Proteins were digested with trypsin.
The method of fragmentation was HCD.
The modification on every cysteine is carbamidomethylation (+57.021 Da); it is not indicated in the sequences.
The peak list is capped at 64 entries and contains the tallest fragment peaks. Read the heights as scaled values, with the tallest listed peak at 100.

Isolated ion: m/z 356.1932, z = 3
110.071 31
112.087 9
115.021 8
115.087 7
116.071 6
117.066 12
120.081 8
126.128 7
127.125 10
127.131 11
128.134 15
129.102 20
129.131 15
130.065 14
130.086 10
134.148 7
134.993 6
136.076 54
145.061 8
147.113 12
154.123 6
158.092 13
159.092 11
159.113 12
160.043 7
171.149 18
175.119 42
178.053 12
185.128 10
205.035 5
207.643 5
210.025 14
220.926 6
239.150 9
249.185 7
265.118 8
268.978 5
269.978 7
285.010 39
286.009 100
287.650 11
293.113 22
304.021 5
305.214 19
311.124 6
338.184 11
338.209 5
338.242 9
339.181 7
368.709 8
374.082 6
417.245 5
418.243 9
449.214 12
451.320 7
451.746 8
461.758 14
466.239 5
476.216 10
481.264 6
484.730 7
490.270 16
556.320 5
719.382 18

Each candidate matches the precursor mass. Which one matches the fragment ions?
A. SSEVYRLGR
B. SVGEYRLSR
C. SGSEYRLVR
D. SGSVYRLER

D, i.e. SGSVYRLER.

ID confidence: firm, 99%
Ion assignments:
* 175.119 = y1 +R
* 417.245 = y3 +LE
* 368.709 = y5^2+ +YR
* 418.243 = y6^2+ +V
* 461.758 = y7^2+ +S
* 490.270 = y8^2+ +G
* 145.061 = b2 +SG
* 158.092 = y1-NH3
* 556.320 = y4-NH3
* 719.382 = y5-NH3
* 481.264 = y8-H2O^2+
* 476.216 = b5-H2O
* 117.066 = a2
* 112.087 = R-NH3 immonium
* 136.076 = Y immonium